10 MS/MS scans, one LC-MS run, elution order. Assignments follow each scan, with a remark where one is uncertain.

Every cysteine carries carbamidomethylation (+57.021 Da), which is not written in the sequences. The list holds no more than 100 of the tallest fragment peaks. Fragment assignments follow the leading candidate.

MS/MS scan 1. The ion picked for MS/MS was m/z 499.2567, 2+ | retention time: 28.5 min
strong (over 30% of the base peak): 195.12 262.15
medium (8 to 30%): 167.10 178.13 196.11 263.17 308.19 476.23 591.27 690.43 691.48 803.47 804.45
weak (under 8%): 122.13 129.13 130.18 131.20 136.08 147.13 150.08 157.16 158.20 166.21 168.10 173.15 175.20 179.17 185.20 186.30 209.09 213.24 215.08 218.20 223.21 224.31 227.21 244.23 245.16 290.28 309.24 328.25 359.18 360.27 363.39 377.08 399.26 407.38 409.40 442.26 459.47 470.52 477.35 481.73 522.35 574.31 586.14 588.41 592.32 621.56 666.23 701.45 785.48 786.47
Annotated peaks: no ion series assigned
Candidates, best first: no reliable match
Measured neutral mass: 996.499 Da

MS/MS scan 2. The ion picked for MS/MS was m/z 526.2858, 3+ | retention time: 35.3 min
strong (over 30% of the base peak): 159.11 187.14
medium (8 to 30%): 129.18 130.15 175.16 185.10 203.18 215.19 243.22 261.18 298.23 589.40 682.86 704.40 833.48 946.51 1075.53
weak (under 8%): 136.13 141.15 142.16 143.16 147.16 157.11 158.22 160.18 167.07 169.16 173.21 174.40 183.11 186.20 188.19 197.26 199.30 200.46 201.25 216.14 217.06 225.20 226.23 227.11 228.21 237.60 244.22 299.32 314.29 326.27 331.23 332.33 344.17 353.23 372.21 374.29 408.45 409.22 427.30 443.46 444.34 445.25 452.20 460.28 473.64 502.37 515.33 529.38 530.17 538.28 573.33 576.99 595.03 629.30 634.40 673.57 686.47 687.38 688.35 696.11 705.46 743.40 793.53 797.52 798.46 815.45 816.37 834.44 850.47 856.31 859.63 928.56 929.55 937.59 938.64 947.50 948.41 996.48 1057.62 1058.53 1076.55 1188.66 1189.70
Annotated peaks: 147.16 [y1 +K], 261.18 [y2 +N], 374.29 [y3 +I], 589.40 [y5 +SK], 704.40 [y6 +N[Deamidated]], 833.48 [y7 +E], 946.51 [y8 +I], 1188.66 [y10 +IE], 595.03 [y10^2], 187.14 [b2 +SV], 129.18 [y1-H2O], 815.45 [y7-H2O], 169.16 [b2-H2O], 159.11 [a2], 1075.53 [b10 or y9], 705.46 [y6 M+1], 816.37 [y7-H2O M+1], 834.44 [y7 M+1], 947.50 [y8 M+1], 1189.70 [y10 M+1]
Candidates, best first:
1. SVTTIEIEN[Deamidated]SKINK (confidence 98%)
Bonds covered: 9 of 13 | Measured neutral mass: 1575.836 Da | Order not shown by the fragments: S1-V2, I5-E6, S10-K11

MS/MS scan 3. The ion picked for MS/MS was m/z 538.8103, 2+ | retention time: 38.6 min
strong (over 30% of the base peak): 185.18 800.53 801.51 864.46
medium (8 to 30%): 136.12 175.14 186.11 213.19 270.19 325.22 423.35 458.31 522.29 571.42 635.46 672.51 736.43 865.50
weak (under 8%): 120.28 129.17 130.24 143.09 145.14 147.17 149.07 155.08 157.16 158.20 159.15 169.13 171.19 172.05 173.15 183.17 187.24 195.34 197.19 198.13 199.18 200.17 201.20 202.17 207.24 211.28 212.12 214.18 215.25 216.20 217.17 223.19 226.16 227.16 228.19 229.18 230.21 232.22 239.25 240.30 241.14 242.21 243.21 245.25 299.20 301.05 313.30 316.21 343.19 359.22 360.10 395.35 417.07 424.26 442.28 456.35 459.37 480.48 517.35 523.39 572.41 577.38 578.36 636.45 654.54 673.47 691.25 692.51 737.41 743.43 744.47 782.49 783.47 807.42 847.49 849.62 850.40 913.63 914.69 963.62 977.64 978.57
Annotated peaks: 423.35 [y3 +SM[Oxidation]R[Methyl]], 522.29 [y4 +V], 635.46 [y5 +L], 736.43 [y6 +T], 807.42 [y7 +A], 864.46 [y8 +G], 977.64 [y9 +L], 213.19 [b2 +VL], 270.19 [b3 +G], 442.28 [b5 +AT], 171.19 [y1-H2O], 847.49 [y8-NH3], 185.18 [a2], 242.21 [a3], 313.30 [a4], 523.39 [y4 M+1], 737.41 [y6 M+1], 865.50 [y8 M+1], 978.57 [y9 M+1]
Candidates, best first:
1. VLGATLVSM[Oxidation]R[Methyl] (confidence 60%)
2. other (confidence 40%)
Measured neutral mass: 1075.606 Da

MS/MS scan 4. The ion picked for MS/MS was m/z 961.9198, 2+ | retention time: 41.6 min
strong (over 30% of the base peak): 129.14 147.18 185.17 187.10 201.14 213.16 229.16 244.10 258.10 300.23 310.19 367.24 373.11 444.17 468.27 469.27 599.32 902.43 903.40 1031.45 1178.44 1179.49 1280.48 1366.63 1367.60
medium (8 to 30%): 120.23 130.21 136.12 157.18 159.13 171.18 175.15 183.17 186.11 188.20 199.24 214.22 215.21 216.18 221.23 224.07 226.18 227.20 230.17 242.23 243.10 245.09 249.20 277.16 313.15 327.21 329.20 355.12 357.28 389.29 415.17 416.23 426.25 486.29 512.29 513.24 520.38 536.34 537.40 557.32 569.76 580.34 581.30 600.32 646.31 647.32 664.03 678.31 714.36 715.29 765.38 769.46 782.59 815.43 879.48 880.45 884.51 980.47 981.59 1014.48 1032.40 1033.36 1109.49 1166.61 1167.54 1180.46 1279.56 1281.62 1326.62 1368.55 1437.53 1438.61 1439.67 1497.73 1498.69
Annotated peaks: no ion series assigned
Candidates, best first: no confident match
Measured neutral mass: 1921.825 Da

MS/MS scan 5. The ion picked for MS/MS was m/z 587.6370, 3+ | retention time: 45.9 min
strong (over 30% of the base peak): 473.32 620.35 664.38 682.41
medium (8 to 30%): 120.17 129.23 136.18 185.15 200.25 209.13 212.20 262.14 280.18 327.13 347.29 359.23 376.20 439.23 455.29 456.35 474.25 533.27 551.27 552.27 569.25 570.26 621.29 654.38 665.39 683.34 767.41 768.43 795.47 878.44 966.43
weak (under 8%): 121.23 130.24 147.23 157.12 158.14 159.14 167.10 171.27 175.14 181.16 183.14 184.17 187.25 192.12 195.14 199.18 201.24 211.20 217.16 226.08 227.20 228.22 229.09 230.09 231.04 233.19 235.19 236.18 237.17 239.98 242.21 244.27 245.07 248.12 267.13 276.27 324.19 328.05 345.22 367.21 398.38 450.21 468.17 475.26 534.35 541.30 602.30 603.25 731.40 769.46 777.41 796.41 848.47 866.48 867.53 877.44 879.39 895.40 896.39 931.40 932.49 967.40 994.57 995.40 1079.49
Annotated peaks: 147.23 [y1 +K], 262.14 [y2 +D], 376.20 [y3 +N], 473.32 [y4 +P], 620.35 [y5 +F], 767.41 [y6 +F], 895.40 [y7 +Q], 966.43 [y8 +A], 1079.49 [y9 +I], 209.13 [b2 +AH], 280.18 [b3 +A], 367.21 [b4 +S], 468.17 [b5 +T], 569.25 [b6 +T], 682.41 [b7 +I], 795.47 [b8 +I], 398.38 [b8^2], 866.48 [b9 +A], 994.57 [b10 +Q], 129.23 [y1-H2O], 359.23 [y3-NH3], 455.29 [y4-H2O], 602.30 [y5-H2O], 877.44 [y7-H2O], 878.44 [y7-NH3], 450.21 [b5-H2O], 551.27 [b6-H2O], 664.38 [b7-H2O], 848.47 [b9-H2O], 181.16 [a2], 654.38 [a7], 120.17 [Imm-F], 474.25 [y4 M+1], 552.27 [b6-H2O M+1], 570.26 [b6 M+1], 621.29 [y5 M+1], 665.39 [b7-H2O M+1], 683.34 [b7 M+1], 768.43 [y6 M+1], 796.41 [b8 M+1], 879.39 [y7-NH3 M+1], 896.39 [y7 M+1], 967.40 [y8 M+1], 995.40 [b10 M+1]
Candidates, best first:
1. AHASTTIIAQFFPNDK (confidence 90%)
Bonds covered: 14 of 15 | Measured neutral mass: 1759.889 Da | Order not shown by the fragments: A1-H2

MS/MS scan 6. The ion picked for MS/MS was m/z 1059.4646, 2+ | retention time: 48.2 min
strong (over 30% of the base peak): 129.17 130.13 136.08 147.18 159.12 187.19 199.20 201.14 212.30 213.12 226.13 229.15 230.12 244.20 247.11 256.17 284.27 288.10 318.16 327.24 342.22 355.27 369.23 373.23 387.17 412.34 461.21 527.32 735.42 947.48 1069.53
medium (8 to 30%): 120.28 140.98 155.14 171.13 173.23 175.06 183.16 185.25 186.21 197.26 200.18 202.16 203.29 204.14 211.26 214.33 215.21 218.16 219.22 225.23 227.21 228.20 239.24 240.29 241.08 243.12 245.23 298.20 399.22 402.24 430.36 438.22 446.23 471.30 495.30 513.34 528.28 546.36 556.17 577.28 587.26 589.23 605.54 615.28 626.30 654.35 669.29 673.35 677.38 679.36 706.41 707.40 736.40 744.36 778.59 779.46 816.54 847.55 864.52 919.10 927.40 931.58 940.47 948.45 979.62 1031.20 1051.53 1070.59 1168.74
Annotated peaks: 147.18 [y1 +K], 244.20 [y2 +P], 373.23 [y3 +E], 706.41 [y6 +GYL], 940.47 [y8 +SF], 1069.53 [y9 +E], 1168.74 [y10 +V], 247.11 [b2 +MD], 318.16 [b3 +A], 129.17 [y1-H2O], 226.13 [y2-H2O], 229.15 [b2-H2O], 387.17 [b4-H2O], 587.26 [b6-H2O], 577.28 [a6], 136.08 [Imm-Y], 1070.59 [y9 M+1]
Candidates, best first:
1. MDASAEQ[Deamidated]TDVESFGYLEPK (confidence 90%)
Bonds covered: 9 of 18 | Measured neutral mass: 2116.915 Da | Order not shown by the fragments: M1-D2, S4-D9, S12-F13, G14-L16

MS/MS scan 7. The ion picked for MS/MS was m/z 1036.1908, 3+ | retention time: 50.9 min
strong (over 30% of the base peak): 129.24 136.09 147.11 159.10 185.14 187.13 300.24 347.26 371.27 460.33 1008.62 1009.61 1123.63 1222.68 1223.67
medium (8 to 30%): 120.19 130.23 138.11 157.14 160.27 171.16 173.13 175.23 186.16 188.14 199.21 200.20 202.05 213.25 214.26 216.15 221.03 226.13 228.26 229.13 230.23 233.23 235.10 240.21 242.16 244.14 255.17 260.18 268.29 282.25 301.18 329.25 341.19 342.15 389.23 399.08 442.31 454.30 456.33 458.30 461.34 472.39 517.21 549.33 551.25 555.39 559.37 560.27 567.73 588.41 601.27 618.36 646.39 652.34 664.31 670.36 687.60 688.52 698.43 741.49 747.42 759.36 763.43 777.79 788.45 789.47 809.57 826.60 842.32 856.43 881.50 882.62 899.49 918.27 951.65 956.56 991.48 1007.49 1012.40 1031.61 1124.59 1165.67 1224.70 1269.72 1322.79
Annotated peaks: no ion series assigned
Candidates, best first: none found
Measured neutral mass: 3105.551 Da

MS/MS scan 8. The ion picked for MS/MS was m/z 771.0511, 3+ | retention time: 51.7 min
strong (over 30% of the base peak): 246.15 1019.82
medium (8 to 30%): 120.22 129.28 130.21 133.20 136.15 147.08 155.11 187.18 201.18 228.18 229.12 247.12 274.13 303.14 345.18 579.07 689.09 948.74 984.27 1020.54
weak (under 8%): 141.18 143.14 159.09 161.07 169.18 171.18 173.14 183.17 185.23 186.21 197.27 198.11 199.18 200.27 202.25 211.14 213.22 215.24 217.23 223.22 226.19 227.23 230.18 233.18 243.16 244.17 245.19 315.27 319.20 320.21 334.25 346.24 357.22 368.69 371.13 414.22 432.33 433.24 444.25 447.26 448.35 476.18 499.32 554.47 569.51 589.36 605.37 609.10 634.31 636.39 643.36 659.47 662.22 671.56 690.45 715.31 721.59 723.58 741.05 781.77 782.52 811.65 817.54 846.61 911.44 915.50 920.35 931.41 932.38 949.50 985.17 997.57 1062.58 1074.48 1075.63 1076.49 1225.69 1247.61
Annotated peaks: 147.08 [y1 +K], 246.15 [y2 +V], 303.14 [y3 +G], 689.09 [y12^2], 948.74 [y17^2], 984.27 [y18^2 +A], 1019.82 [y19^2 +A], 274.13 [b2 +CI], 345.18 [b3 +A], 228.18 [y2-H2O], 229.12 [y2-NH3], 414.22 [y4-H2O], 120.22 [Imm-F]
Candidates, best first:
1. CIAAGFEAN[Deamidated]IRVESNVFEGVK (confidence 55%)
2. CIAAGFEANIRVESN[Deamidated]VFEGVK (confidence 35%)
Measured neutral mass: 2310.131 Da

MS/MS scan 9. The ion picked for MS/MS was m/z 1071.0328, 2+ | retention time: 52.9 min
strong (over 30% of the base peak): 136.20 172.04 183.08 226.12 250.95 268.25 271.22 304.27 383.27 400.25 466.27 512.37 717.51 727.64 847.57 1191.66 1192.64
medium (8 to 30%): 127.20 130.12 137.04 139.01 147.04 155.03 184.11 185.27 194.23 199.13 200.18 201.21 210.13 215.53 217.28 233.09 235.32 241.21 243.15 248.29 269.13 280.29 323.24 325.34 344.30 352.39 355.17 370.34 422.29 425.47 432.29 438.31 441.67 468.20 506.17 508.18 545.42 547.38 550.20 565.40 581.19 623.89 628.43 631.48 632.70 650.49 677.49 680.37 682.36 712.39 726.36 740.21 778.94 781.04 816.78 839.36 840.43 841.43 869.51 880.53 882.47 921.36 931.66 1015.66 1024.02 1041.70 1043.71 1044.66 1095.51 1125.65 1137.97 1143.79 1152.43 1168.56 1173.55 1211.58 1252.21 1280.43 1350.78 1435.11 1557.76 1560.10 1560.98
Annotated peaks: no ion series assigned
Candidates, best first: not identified
Measured neutral mass: 2140.051 Da

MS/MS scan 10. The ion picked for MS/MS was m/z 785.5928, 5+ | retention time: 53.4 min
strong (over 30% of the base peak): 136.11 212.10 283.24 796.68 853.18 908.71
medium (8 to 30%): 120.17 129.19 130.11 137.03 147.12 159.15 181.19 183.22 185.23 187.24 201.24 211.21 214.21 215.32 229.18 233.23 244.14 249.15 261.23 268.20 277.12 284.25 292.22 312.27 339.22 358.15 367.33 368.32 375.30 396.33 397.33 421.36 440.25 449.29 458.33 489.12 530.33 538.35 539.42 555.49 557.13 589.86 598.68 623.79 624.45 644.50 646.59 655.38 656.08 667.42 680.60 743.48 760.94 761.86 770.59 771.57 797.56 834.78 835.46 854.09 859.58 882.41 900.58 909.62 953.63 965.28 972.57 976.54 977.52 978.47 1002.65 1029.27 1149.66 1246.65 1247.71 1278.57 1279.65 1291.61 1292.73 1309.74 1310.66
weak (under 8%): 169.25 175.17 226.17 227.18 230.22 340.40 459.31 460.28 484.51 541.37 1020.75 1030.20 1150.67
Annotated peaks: no ion series assigned
Candidates, best first: unidentified
Measured neutral mass: 3922.928 Da

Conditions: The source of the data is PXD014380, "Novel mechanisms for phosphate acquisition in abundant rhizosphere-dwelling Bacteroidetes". The analysed material came from Flavobacterium sp. 316. Recorded for this sample: strain: DSM2064 (UW101); treatment: phosphate replete; dose: 1.4 mM KH2PO4; medium: Minimal A medium with glucose. Protease: trypsin. MS used: Orbitrap Fusion ETD. Fragment m/z values are accurate only to about 0.5.